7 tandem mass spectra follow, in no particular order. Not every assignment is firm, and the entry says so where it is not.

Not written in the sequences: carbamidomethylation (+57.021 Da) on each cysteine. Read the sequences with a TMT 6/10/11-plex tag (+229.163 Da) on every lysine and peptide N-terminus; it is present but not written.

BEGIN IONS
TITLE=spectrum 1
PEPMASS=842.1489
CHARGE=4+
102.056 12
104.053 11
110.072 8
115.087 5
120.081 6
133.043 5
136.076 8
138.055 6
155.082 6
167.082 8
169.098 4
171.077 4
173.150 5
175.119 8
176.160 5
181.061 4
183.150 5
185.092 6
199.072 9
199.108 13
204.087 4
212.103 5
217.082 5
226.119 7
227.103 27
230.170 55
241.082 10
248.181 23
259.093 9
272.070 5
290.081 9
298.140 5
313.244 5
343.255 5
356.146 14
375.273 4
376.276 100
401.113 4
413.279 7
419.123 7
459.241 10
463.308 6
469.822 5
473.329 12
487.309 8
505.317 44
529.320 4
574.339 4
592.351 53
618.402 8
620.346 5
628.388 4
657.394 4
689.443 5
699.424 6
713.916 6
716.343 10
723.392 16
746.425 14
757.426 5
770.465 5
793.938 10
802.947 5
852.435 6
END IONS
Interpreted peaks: no assignments
Candidate: no reliable match

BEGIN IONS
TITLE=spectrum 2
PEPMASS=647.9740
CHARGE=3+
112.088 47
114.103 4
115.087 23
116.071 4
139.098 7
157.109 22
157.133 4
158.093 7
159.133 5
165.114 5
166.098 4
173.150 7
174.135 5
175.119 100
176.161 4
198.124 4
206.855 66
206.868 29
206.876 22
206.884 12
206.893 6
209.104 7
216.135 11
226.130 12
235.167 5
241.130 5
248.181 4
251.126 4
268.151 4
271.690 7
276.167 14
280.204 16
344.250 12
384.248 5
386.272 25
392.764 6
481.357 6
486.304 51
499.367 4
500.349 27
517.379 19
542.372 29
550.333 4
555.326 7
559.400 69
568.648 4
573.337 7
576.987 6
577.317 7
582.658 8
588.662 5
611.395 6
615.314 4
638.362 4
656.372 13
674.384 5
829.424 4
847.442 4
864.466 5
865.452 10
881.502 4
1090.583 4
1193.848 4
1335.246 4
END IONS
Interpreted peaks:
y1	175.119
y2	276.167
y4	486.304
b1	386.272
b2	542.372
b2++	271.690
y1-H2O	157.109
y1-NH3	158.093
y5-H3PO4	555.326
y6-H3PO4	656.372
b3-H3PO4	611.395
b4-H3PO4++	384.248
precursor-H3PO4+++	615.314
imm(R-NH3)	112.088
Candidate: RRS(ph)RS(ph)RTS(ph)PITR
Probability correct: 65%
Next best: RRS(ph)RS(ph)RT(ph)SPITR, 30%
These differ only in where the modification sits.

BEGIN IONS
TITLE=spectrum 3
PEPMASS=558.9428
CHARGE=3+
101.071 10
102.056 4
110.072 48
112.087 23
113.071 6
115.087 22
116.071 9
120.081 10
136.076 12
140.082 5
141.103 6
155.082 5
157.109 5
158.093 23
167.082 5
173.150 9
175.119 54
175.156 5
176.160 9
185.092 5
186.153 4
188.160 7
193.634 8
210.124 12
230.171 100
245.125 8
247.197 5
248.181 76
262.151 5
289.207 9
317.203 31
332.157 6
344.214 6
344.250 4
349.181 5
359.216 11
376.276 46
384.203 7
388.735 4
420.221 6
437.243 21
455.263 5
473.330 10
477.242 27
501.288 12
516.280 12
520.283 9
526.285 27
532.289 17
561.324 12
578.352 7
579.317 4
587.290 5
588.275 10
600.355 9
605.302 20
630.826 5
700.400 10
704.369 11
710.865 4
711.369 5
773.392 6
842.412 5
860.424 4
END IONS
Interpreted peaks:
y1	175.119
y2	262.151
y3	349.181
y4	420.221
y5	477.242
y6	605.302
y7	704.369
b1	317.203
b3	561.324
b4++	359.216
y1-H2O	157.109
y1-NH3	158.093
y2-NH3	245.125
y3-NH3	332.157
y6-H2O	587.290
y6-NH3	588.275
y8-H3PO4	773.392
y9-H3PO4	860.424
y12-H3PO4++	630.826
b4-NH3	700.400
b6-H3PO4++	437.243
b9-H3PO4++	579.317
a1	289.207
precursor-H3PO4+++	526.285
imm(Q)	101.071
imm(R-NH3)	112.087
imm(F)	120.081
intact tag	230.171
Candidate: SPFRSS(ph)VQGASSR
Probability correct: 80%
Next best: SPFRS(ph)SVQGASSR, 20%
These differ only in where the modification sits.

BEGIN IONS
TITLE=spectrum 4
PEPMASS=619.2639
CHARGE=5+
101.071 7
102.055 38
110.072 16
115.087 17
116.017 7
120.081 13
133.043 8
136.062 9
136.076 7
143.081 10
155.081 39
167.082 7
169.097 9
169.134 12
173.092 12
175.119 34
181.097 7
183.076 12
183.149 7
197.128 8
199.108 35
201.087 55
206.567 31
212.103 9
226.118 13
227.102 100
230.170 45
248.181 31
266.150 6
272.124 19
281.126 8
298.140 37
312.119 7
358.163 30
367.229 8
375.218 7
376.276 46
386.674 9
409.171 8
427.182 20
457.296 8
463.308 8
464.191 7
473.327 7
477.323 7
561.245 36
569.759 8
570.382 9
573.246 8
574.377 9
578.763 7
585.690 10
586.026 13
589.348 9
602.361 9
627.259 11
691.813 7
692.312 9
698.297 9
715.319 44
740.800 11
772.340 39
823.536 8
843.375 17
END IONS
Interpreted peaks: no assignments
Candidate: unknown

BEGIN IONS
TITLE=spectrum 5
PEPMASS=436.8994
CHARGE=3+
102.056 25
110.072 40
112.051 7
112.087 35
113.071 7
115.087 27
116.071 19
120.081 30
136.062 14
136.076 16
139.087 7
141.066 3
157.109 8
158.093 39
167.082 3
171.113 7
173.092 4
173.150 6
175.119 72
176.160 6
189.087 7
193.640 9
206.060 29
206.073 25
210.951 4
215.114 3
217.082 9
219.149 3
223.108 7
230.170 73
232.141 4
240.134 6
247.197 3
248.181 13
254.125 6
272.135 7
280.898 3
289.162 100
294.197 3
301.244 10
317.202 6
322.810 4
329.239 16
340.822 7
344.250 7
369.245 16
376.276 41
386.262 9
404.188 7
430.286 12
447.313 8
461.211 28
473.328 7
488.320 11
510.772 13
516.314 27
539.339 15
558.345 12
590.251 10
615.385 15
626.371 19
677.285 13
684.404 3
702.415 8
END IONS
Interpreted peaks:
y1	175.119
y2	232.141
y3	289.162
y4	404.188
y5	461.211
y6	590.251
y7	677.285
b1++	193.640
b7++	510.772
y1-H2O	157.109
y1-NH3	158.093
y2-NH3	215.114
y3-NH3	272.135
b2-NH3	516.314
b3-NH3	615.385
b4-NH3	702.415
imm(E)	102.056
imm(R-NH3)	112.087
imm(F)	120.081
intact tag	230.170
Candidate: RFVSEGDGGR
Probability correct: 99%
Formula: C52[13C]4H90N17[15N]O18
Cleavages seen: 8 of 9

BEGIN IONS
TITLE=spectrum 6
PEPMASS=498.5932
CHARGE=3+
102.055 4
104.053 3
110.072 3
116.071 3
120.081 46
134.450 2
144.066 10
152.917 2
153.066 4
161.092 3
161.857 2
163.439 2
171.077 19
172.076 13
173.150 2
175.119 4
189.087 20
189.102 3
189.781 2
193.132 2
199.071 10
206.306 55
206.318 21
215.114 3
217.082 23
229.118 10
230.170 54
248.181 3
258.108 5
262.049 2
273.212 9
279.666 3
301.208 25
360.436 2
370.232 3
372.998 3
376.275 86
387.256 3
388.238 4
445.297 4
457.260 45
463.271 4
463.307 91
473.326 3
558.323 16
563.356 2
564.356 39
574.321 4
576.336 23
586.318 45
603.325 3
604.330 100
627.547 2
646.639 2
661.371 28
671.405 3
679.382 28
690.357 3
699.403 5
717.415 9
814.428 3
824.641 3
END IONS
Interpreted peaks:
y1	376.275
y2	463.307
y3	564.356
y4	679.382
b1	301.208
b2	388.238
y2-H2O	445.297
y4-H2O	661.371
b2-H2O	370.232
b3-H3PO4	457.260
b4-H3PO4	604.330
b5-H3PO4	717.415
a1	273.212
internal TS-CO	161.092
internal TS-H2O	171.077
internal TS	189.087
internal DT-H2O	199.071
internal DT	217.082
internal LD	229.118
imm(F)	120.081
intact tag	230.170
Candidate: ASS(ph)FLDTSK
Probability correct: 95%
Formula: C57[13C]8H107N12[15N]2O23P
Cleavages seen: 6 of 8

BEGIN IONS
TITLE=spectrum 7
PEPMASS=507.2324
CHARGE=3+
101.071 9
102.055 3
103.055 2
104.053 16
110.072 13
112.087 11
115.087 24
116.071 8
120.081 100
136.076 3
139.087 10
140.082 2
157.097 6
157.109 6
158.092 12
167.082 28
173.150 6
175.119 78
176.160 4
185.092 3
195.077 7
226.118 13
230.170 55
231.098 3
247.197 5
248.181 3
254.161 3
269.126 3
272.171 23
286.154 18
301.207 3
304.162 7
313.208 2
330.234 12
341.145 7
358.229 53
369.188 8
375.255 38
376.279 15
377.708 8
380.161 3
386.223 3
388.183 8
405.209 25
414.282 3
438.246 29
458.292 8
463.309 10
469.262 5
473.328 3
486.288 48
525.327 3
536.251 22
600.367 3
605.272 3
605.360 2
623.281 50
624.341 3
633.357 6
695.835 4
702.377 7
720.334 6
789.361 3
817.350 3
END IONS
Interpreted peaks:
y1	175.119
y2	304.162
y3	405.209
y4	536.251
y5	623.281
y6	720.334
b1	358.229
b2	486.288
b3	633.357
y1-H2O	157.109
y1-NH3	158.092
y2-H2O	286.154
y3-NH3	388.183
y5-H2O	605.272
y7-H3PO4	789.361
b2-NH3	469.262
b4-H3PO4	702.377
a1	330.234
a2	458.292
a3	605.360
internal PS-CO	157.097
internal PS-H2O	167.082
internal PS	185.092
internal TE	231.098
imm(Q)	101.071
imm(E)	102.055
imm(M)	104.053
imm(R-NH3)	112.087
imm(F)	120.081
intact tag	230.170
Candidate: QQFS(ph)PSMTER
Probability correct: 99%
Formula: C58[13C]4H100N16[15N]O23PS
Cleavages seen: 9 of 9

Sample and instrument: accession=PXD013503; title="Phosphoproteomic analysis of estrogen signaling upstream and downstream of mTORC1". Derived from Homo sapiens. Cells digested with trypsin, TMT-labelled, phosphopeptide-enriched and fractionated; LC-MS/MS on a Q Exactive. Spectrometer: Q Exactive.